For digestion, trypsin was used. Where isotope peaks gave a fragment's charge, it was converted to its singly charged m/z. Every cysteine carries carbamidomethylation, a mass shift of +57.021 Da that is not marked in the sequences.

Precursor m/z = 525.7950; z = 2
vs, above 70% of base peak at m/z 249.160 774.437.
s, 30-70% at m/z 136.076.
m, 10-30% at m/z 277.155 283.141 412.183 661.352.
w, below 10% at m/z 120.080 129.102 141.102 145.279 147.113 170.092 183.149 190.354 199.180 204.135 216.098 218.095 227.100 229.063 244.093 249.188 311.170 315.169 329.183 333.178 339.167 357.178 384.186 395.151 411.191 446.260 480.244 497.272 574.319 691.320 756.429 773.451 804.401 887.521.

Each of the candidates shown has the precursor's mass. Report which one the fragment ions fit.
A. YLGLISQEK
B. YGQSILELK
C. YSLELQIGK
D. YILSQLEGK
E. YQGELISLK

Select D (YILSQLEGK). Matched b and y fragment ions: 4 for A, 2 for B, 3 for C, 9 for D and 2 for E.

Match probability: 99%
Labelled peaks:
- y1+, 147.113
- y2+, 204.135
- y3+, 333.178
- y4+, 446.260
- y5+, 574.319
- y6+, 661.352
- y7+, 774.437
- y8+, 887.521
- b2+, 277.155
- y1-H2O+, 129.102
- y3-H2O+, 315.169
- y7-H2O+, 756.429
- a2+, 249.160
- SQ internal, 216.098
- LSQ-H2O internal, 311.170
- LSQ internal, 329.183
- imm. Y, 136.076